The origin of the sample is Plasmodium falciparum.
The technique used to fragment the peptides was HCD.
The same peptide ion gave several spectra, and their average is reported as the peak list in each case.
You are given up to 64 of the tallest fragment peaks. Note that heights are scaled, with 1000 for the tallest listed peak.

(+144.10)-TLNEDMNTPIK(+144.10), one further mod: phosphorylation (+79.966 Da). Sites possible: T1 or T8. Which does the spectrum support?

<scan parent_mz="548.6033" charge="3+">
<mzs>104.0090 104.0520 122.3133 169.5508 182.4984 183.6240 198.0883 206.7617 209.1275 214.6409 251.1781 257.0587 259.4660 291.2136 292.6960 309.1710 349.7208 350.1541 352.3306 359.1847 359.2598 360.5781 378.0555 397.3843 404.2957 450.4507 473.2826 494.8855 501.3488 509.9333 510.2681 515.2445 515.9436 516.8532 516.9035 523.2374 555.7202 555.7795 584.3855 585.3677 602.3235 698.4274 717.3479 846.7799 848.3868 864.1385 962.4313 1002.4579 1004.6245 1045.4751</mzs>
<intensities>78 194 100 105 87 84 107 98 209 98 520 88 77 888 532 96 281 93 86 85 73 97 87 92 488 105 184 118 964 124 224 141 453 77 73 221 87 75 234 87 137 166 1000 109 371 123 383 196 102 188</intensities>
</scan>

Result: site T8, (+144.10)-TLNEDMNT(+79.97)PIK(+144.10). T8, not T1, is consistent with b5 at 717.3479, b6 at 848.3868 and b7 at 962.4313.

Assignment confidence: almost certain, 99%
Annotated peaks: 104.0520 (immonium M), 251.1781 (y3++), 291.2136 (y1), 292.6960 (y4-H3PO4++), 349.7208 (y5-H3PO4++), 404.2957 (y2), 473.2826 (b3), 501.3488 (y3), 515.9436 (precursor-H3PO4+++), 584.3855 (y4-H3PO4), 602.3235 (b4), 698.4274 (y5-H3PO4), 717.3479 (b5), 848.3868 (b6), 962.4313 (b7), 1045.4751 (b8-H3PO4)